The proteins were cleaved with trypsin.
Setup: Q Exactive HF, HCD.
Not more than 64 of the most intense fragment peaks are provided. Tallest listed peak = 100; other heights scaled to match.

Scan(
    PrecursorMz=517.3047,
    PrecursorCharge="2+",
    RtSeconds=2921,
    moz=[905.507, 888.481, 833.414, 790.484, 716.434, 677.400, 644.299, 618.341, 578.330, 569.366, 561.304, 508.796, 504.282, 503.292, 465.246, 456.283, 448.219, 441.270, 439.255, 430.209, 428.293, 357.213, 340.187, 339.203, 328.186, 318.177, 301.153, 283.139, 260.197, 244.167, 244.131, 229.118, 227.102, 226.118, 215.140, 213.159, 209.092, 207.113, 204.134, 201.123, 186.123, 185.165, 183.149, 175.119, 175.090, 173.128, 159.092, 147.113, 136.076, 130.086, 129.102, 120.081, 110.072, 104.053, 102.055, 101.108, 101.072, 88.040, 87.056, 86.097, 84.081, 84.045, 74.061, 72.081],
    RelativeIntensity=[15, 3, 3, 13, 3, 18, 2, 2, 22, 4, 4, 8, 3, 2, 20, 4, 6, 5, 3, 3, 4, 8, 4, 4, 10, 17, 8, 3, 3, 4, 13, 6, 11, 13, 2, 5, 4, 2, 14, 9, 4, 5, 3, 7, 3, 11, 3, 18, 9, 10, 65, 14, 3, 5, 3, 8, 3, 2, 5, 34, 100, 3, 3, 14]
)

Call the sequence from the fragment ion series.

The precursor appears at m/z 517.3047 with charge 2+; its neutral mass is 1032.595 Da.

y-ion series, C-terminus onward, starting at 19.018 (water plus a proton):
y1 147.113: +128.095 = K
y2 204.134: +57.021 = G
y3 318.177: +114.043 = N
y4 465.246: +147.069 = F
y5 578.330: +113.084 = L/I
y6 677.400: +99.070 = V
y7 790.484: +113.084 = L/I
y8 905.507: +115.023 = D
From: last y ion; to: whole peptide (MH+); difference: 128.10 = K

b ladder, starting at 1.007 for a proton, read from the N-terminus:
b2 244.131: +243.124 = maybe D + K, or R + S; order not shown
b3 357.213: +113.082 = L/I
b4 456.283: +99.070 = V
b5 569.366: +113.083 = L/I
b6 716.434: +147.068 = F
From the last b ion to the whole peptide (MH+, less water): 299.16 = maybe L/I + W; order not shown

The peptide KDIVLFNGK is the match, with a theoretical mass of 1032.597 Da. Note that the steps do not separate L from I.

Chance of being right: 0.99
What each peak is: immonium K-NH3 at 84.081 | y1-H2O+ at 129.102 | immonium L/I at 86.097 | y5+ at 578.330 | y4+ at 465.246 | y1+ at 147.113 | y6+ at 677.400 | y3+ at 318.177 | y8+ at 905.507 | immonium V at 72.081 | y2+ at 204.134 | immonium F at 120.081 | b2-H2O+ at 226.118 | b2+ at 244.131 | y7+ at 790.484 | b2-NH3+ at 227.102 | int DIV at 328.186 | y1-NH3+ at 130.086 | int DI-CO at 201.123 | b3+ at 357.213 | a1+ at 101.108 | y3-NH3+ at 301.153 | prec-NH3++ at 508.796 | y4-NH3+ at 448.219 | int DI at 229.118 | int IV at 213.159 | int IV-CO at 185.165 | int DIVL at 441.270 | immonium N at 87.056 | y2-H2O+ at 186.123 | y5-NH3+ at 561.304 | y6++ at 339.203 | b3-NH3+ at 340.187 | b5+ at 569.366 | b4+ at 456.283 | y8-NH3+ at 888.481 | b6+ at 716.434 | b4-NH3+ at 439.255 | immonium D at 88.040